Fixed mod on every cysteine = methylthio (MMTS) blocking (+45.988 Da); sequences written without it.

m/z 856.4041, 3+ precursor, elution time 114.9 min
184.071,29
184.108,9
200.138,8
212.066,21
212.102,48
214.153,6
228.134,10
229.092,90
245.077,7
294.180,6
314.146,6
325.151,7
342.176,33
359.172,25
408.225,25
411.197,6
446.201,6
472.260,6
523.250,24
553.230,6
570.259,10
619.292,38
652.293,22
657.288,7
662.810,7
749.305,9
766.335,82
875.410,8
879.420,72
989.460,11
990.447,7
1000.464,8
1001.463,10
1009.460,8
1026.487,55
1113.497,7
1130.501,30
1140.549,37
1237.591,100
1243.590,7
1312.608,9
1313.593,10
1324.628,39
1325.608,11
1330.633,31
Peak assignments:
184.11,internal-PN-CO
200.14,internal-NI-CO
212.07,b2-NH3
212.10,internal-PN
228.13,internal-NI
229.09,b2
245.08,internal-DE
294.18,y2
325.15,b3-NH3
342.18,b3
359.17,internal-PNF
408.23,y3
446.20,internal-SPNF
523.25,y4
553.23,b5-NH3
570.26,b5
619.29,y10++
652.29,y5
657.29,b6
662.81,y11++
749.31,y6-NH3
766.34,y6
879.42,y7
1001.46,b9
1009.46,y8-NH3
1026.49,y8
1113.50,y19++
1130.50,b10
1140.55,y9
1237.59,y10
1243.59,b11
1312.61,b12-H2O
1313.59,b12-NH3
1324.63,y11
1330.63,b12
Match: NNINNSTKDELSPNFLNEDNFK 99%
Modified residues: none
Chemical formula: C109H167N31O41
Precursor error: -1.2 ppm
Explained intensity: 90%
Bond coverage: 16 of 21
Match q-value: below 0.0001
Organism: Saccharomyces cerevisiae

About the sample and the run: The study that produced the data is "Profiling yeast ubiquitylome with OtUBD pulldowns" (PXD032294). Organism(s): Saccharomyces cerevisiae. The study tests an affinity resin built from a high-affinity ubiquitin-binding domain (OtUBD) for enriching ubiquitylated proteins from budding yeast lysates. One experiment compares OtUBD resin with a control resin under native and denaturing lysis. A second compares OtUBD-enriched ubiquitylomes of wild-type yeast with E3 ligase deletion strains (bre1Δ, pib1Δ) by label-free quantitation. Proteins were subjected to digestion with trypsin. The spectra were recorded on Q Exactive.